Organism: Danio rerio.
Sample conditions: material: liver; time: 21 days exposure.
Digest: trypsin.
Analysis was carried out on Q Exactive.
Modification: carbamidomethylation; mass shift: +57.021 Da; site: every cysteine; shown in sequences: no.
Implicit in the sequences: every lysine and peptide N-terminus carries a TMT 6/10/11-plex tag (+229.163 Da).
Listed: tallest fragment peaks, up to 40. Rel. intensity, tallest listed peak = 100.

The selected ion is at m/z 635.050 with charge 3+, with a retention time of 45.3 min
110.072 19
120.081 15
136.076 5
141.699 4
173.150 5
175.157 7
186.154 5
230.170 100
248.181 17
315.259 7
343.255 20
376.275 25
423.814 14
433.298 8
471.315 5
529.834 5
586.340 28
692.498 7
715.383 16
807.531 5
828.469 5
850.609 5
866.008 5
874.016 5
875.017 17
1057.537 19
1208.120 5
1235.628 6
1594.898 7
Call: LQDEINDLKK (high, 99%)
PTMs: only the fixed ones
Chemical formula: C76[13C]12H150N17[15N]3O25
Intensity explained: 62%
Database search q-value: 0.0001
Observed mass: 1902.128 Da
Order taken from the database: N6-D7, L8-K9
Peak identities: 376.275 [y1], 423.814 [y3++], 343.255 [b1], 471.315 [b2], 586.340 [b3], 715.383 [b4], 828.469 [b5], 1057.537 [b7], 529.834 [y5-NH3++], 315.259 [a1], 230.170 [whole tag]